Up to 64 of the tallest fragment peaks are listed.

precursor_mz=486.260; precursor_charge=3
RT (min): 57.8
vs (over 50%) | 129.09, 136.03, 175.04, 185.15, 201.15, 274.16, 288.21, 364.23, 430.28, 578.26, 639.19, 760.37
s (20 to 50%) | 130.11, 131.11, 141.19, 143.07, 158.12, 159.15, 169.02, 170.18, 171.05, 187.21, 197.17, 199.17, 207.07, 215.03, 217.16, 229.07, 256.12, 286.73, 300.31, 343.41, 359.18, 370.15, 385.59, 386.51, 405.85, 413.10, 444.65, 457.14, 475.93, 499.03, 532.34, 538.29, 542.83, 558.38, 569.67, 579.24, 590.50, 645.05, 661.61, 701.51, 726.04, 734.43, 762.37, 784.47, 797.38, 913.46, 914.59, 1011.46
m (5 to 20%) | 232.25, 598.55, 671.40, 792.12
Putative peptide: LLDDIDAVAEQVR
Probability: 99%
Modified residues: none | Elemental formula: C62H105N17O23 | Cleavages seen: 7 of 12 | Protein match: Putative ESX-1 scaffolding and assembly protein SaeB (saeB, A0QNH5) | Location: 299-311 | Precursor neutral mass: 1455.758 Da
What each peak is: 158.12 (y1-NH3); 175.04 (y1); 199.17 (a2); 256.12 (y2-H2O); 274.16 (y2); 343.41 (b6 2+); 444.65 (y8 2+); 457.14 (b4); 558.38 (y10 2+); 701.51 (y6)

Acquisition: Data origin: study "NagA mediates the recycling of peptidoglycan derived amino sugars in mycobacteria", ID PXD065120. Origin (species): Mycolicibacterium smegmatis. Experimental condition: material: whole cells; medium: Middlebrook 7H9; time: mid-exponential phase (OD600 0.8); genotype: nagA deletion mutant. Proteins were subjected to digestion with trypsin. Measured on Orbitrap Fusion. Expect fragment mass errors of up to 0.5 m/z.